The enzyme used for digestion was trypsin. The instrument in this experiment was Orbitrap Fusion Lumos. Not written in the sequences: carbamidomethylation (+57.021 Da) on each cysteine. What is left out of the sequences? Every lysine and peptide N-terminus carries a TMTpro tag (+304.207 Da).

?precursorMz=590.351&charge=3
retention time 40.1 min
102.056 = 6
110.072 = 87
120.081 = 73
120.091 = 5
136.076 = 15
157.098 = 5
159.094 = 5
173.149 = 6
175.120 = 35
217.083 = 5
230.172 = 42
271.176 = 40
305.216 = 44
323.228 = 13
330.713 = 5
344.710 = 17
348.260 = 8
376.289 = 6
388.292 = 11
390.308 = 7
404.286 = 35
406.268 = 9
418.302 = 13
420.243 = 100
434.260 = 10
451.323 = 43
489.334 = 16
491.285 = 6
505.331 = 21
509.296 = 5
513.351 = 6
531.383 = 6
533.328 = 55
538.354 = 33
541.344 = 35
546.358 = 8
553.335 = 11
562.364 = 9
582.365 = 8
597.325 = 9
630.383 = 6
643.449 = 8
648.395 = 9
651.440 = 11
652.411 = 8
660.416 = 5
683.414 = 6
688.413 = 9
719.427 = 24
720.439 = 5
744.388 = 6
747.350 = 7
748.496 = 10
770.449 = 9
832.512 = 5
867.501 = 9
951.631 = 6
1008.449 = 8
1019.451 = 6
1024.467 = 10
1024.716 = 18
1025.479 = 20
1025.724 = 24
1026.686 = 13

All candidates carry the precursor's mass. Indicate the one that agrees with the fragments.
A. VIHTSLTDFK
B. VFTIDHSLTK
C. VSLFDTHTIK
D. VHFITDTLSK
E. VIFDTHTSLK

D (VHFITDTLSK).

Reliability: strong, 90%
Annotation: [(110.072, "imm(H)"), (120.081, "imm(F)"), (271.176, "b2^2"), (305.216, "cleaved tag"), (344.710, "b3^2"), (376.289, "a1"), (404.286, "b1"), (434.260, "y5^2"), (451.323, "y1"), (513.351, "a2"), (538.354, "y2"), (541.344, "b2"), (651.440, "y3"), (660.416, "a3"), (688.413, "b3")]
Probable co-eluting peptide: EITALAPSTMK (3+), giving y2 582.365, b3 648.395, y3 683.414, b4 719.427, y4 770.449, b5 832.512, y5 867.501